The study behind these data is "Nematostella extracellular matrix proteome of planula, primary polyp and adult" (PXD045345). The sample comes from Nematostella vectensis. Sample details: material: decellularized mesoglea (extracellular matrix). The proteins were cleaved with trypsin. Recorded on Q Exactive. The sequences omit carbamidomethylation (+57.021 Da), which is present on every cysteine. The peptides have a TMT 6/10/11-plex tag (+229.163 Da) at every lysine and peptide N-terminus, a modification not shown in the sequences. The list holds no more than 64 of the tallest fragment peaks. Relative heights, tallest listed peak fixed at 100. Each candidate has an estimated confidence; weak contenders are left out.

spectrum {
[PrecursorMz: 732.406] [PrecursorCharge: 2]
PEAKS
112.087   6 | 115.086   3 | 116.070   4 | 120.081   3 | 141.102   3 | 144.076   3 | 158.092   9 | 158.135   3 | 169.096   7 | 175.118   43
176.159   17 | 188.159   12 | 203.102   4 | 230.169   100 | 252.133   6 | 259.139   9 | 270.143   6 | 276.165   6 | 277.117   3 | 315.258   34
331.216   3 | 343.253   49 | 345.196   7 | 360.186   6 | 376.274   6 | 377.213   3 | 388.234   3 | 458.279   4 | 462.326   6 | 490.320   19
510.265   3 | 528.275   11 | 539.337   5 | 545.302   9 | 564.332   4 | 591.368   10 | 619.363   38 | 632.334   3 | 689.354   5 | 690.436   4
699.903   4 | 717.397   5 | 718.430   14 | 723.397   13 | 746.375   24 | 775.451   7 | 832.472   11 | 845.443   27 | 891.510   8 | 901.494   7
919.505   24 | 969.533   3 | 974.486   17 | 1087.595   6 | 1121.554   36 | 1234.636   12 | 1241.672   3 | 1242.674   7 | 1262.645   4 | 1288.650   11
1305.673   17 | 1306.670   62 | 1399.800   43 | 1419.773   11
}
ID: LFEVGGSPATTR
Confidence: confident
Modified residues: only the fixed ones; Molecular formula: C62[13C]4H107N16[15N]O20; Theoretical neutral mass: 1462.7983 Da; Explained intensity: 70%; Measured neutral mass: 1462.797 Da; Stretches of unproven order: P8-A9
Interpreted peaks:
- whole tag, 230.169
- b(1), 343.253
- y(1), 175.118
- b(3), 619.363
- y(11), 1121.554
- a(1), 315.258
- y(9), 845.443
- y(8), 746.375
- b(7), 919.505
- b(2), 490.320
- y(10), 974.486
- b(4), 718.430
- parent-H2O++, 723.397
- b(6), 832.472
- y(5)-NH3, 528.275
- a(3), 591.368
- y(5), 545.302
- y(1)-NH3, 158.092
- y(2)-NH3, 259.139
- a(7), 891.510
- b(7)-H2O, 901.494
- b(5), 775.451
- internal PA, 169.096
- y(3)-NH3, 360.186
- y(2), 276.165
- b(9), 1087.595
- internal PAT, 270.143
- immonium R-NH3, 112.087
- internal PAT-H2O, 252.133
- a(2), 462.326
- y(7), 689.354
- internal TT, 203.102
- a(4), 690.436
- y(6), 632.334
- internal PA-CO, 141.102
- immonium F, 120.081
- y(3), 377.213
- internal FE, 277.117